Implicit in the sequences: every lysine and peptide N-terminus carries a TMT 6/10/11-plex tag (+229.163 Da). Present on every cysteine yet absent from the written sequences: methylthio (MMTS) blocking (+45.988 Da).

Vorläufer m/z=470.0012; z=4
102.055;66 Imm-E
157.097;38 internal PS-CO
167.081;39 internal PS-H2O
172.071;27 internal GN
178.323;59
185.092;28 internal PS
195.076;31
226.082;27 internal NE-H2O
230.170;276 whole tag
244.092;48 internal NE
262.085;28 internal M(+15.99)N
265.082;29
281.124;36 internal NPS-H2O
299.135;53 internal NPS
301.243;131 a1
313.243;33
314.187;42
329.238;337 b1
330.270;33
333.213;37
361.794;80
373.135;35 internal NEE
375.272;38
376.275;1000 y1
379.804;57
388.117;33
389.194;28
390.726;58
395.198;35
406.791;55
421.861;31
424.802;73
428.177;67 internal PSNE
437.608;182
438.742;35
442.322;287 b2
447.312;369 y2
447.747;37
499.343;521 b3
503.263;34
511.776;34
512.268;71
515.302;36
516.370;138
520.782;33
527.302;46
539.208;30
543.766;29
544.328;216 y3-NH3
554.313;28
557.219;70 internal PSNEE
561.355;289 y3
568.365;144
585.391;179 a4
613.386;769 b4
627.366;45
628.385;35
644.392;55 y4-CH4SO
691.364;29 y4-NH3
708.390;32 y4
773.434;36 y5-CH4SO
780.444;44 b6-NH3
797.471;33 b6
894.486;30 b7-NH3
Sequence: VLGNPSNEEM(+15.99)NAK - firm
Modified residues: oxidation on M10
Chemical formula: C73[13C]8H135N19[15N]2O27S
Monoisotopic mass: 1875.9766 Da
Intensity explained: 75%
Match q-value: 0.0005
Protein match: Myosin light chain 1/3, skeletal muscle isoform (Myl1, P05977)
Protein's organism: Mus musculus
Order taken from the database: P5-S6, N7-E9

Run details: Taxon: Mus musculus. The sample: strain: C57BL/6J; material: quadriceps muscle; extract: TiO2 phosphopeptide enrichment (acetyl-lysine flow-through); sex: female; mixed groups: young, aged, aged + Corylin, pooled reference. Peptides were generated by digestion with trypsin. The instrument was Orbitrap Fusion Lumos.